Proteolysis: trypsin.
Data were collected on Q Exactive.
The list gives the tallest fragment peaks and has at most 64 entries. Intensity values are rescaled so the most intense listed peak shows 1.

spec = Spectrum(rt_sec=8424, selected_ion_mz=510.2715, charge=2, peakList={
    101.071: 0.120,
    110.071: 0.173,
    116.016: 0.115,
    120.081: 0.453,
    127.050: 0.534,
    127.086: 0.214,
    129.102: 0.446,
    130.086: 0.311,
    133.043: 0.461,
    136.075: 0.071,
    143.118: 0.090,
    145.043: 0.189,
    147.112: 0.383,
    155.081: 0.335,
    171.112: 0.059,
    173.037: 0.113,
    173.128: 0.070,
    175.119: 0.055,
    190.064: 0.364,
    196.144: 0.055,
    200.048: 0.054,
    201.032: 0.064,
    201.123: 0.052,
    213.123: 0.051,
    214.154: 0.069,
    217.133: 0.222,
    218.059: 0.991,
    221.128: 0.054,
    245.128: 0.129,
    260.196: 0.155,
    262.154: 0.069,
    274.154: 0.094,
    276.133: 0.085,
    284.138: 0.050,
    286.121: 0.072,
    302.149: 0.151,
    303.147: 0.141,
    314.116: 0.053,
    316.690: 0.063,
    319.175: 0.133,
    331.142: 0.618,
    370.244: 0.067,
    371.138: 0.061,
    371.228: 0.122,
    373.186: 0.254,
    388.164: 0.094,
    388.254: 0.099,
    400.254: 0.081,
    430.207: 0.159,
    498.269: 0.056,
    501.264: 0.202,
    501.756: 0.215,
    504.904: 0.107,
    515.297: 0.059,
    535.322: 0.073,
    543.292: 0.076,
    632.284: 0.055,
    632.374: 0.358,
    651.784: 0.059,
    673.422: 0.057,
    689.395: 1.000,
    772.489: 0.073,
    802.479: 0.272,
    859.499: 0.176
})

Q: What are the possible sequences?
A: C(cam)GLGPFQIK
Confidence: firm
Could also be: none

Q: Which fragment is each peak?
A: 147.112 y_1 +K | 260.196 y_2 +I | 388.254 y_3 +Q | 535.322 y_4 +F | 632.374 y_5 +P | 316.690 y_5++ | 689.395 y_6 +G | 802.479 y_7 +L | 859.499 y_8 +G | 218.059 b_2 +C(cam)G | 331.142 b_3 +L | 388.164 b_4 +G | 632.284 b_6 +PF | 129.102 y_1-H2O | 130.086 y_1-NH3 | 370.244 y_3-H2O | 371.228 y_3-NH3 | 200.048 b_2-H2O | 133.043 a_1 | 190.064 a_2 | 303.147 a_3 | 501.264 parent-H2O++ | 501.756 parent-NH3++ | 127.086 int GP-CO | 143.118 int GL-CO | 155.081 int GP | 171.112 int GL | 217.133 int PF-CO | 245.128 int PF | 276.133 int FQ | 302.149 int GPF | 373.186 int PFQ | 430.207 int GPFQ | 101.071 Imm-Q | 120.081 Imm-F

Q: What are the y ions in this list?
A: y1, y2, y3, y4, y5, y6, y7 and y8.

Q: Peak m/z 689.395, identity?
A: The m/z 689.395 peak is y_6, meaning the last 6 residues (GPFQIK), charge 1+.